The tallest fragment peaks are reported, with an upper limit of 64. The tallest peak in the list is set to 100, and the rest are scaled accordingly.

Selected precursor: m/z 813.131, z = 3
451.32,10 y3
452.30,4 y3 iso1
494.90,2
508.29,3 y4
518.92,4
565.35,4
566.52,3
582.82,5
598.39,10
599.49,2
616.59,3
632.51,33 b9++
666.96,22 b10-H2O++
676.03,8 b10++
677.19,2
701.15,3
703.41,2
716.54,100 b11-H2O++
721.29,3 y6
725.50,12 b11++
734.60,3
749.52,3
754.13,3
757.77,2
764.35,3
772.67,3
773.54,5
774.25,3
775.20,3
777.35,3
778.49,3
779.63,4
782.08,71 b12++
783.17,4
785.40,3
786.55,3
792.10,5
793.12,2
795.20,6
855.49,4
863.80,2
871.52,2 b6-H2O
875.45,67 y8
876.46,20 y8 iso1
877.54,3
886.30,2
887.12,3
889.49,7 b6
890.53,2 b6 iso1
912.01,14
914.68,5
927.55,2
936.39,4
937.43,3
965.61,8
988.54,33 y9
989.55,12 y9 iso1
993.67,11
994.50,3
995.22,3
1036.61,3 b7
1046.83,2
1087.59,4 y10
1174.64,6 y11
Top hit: [+304.2071]-ALVDSVFQVSVLPGNVGYLR
Assignment confidence: 0.99
Modified residues: a TMTpro tag on the N-terminus
Calculated mass: 2436.3701 Da
Explained intensity: 71%
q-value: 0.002
Source protein: Retinol-binding protein 3 (RBP3, P10745)
Protein positions: 424-443
Observed mass: 2436.371 Da
Termini: one end was not made by the enzyme
Stretches of unproven order: A1-V6, Q8-V9, P13-G14, N15-V16, Y18-R20

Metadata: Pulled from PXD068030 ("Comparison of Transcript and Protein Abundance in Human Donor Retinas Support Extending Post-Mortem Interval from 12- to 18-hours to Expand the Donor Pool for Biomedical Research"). Biological source: Homo sapiens. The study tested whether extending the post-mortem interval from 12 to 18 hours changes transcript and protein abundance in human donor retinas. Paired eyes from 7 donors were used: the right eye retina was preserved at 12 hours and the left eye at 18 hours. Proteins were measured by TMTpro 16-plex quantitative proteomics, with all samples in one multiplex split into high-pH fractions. Sample conditions: material: retina (macular punch inferior to fovea); mixed in multiplex: post-mortem interval 12 h and 18 h, 7 donors; fraction: high pH fraction 34% acetonitrile. The proteins were cleaved with trypsin. Note that the data were acquired on Orbitrap Eclipse with CID fragmentation. Fragments were measured at unit resolution, so match them within 0.5 m/z.